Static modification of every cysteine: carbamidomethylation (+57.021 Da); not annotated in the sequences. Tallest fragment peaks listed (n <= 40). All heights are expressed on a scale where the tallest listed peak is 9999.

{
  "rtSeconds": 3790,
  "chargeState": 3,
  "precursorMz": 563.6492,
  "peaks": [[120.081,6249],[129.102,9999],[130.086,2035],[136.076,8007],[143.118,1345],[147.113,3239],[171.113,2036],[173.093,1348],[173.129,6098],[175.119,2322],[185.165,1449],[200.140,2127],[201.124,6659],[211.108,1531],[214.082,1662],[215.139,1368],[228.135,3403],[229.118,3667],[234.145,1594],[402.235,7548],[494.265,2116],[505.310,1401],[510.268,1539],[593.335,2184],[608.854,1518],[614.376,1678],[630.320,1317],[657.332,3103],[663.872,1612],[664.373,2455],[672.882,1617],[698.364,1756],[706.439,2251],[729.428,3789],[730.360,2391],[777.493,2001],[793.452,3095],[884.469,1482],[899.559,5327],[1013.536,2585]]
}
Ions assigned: 147.113 y1 | 234.145 y2 | 402.235 y4 | 608.854 y11(2+) | 672.882 y12(2+) | 129.102 y1-H2O | 130.086 y1-NH3 | 663.872 y12-H2O(2+) | 664.373 y12-NH3(2+) | 214.082 b3-H2O
Possible sequences: {"GSSIQIM(ox)KVDVIPASK": "fairly confident"}
Mods: oxidation on M7; Mass error: +4.7 ppm; Share of listed intensity explained: 28%; Backbone bonds with an ion: 5 of 15; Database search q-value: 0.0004; Precursor neutral mass: 1687.926 Da

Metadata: Species of origin: Stylophora pistillata. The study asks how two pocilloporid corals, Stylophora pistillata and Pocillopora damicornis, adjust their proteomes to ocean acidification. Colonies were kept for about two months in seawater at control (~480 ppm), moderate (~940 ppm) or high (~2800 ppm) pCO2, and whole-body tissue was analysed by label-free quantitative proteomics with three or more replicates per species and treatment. Recorded for this sample: material: whole body tissue; treatment: seawater pCO2 ~480 ppm (control); time: 62 days; medium: seawater at 28 C; method: Q Exactive HF, label-free. The protein sample was treated with trypsin for digestion. Acquired with HCD fragmentation.